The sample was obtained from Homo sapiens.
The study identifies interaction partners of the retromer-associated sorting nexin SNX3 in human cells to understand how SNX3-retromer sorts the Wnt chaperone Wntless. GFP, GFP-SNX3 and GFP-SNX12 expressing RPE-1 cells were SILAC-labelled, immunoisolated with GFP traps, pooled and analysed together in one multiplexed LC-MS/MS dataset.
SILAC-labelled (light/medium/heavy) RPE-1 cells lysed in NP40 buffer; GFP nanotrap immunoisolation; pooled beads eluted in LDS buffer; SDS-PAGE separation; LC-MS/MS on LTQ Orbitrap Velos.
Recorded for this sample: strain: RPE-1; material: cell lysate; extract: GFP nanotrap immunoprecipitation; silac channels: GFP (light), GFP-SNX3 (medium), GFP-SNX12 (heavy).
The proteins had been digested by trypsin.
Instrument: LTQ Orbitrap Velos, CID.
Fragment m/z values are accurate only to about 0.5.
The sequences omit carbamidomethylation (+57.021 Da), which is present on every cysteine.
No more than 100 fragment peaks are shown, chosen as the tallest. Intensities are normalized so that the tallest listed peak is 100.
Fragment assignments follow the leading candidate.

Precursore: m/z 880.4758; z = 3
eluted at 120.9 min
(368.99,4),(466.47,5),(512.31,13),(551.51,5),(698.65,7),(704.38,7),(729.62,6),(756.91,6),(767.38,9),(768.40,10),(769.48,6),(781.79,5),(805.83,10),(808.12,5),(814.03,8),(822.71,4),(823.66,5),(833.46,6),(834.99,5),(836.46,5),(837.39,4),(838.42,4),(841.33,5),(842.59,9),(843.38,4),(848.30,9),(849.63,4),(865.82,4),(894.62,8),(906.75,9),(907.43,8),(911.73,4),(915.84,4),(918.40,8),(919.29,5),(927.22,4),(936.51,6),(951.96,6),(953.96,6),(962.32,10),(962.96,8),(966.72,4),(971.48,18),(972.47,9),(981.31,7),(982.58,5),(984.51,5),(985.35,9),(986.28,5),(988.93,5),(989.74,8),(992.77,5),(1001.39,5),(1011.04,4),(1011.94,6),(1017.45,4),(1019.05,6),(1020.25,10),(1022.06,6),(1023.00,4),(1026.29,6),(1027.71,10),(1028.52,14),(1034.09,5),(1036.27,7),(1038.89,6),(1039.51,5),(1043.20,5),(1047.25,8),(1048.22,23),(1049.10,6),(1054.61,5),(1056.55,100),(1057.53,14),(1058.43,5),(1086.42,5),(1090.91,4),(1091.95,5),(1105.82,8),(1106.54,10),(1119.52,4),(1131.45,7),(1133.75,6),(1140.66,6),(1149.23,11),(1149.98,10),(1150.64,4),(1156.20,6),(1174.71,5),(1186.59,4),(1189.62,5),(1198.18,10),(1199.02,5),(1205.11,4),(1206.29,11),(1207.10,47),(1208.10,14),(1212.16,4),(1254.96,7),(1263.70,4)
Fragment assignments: 768.40 [y7] | 971.48 [y17++] | 1056.55 [y19++] | 1106.54 [y20++] | 1198.18 [y22-H2O++] | 1207.10 [y22++]
Plausible peptides:
* ILDSVGIEADDDR(+10.01)LNK(+8.01)VISELNGK(+8.01) [99%]
Modified residues: a heavy SILAC label on R13, a heavy SILAC label on K16 and a heavy SILAC label on K24 | Calculated monoisotopic mass: 2638.4024 Da | Matched intensity: 24% | Bond coverage: 5 of 23 | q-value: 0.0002 | Source protein: Large ribosomal subunit protein P2 (RPLP2, P05387) | Protein positions: 26-49 | Organism: Homo sapiens | Precursor neutral mass: 2638.406 Da | Order taken from the database: D3-S4, G6-I7, E8-V17, I18-K24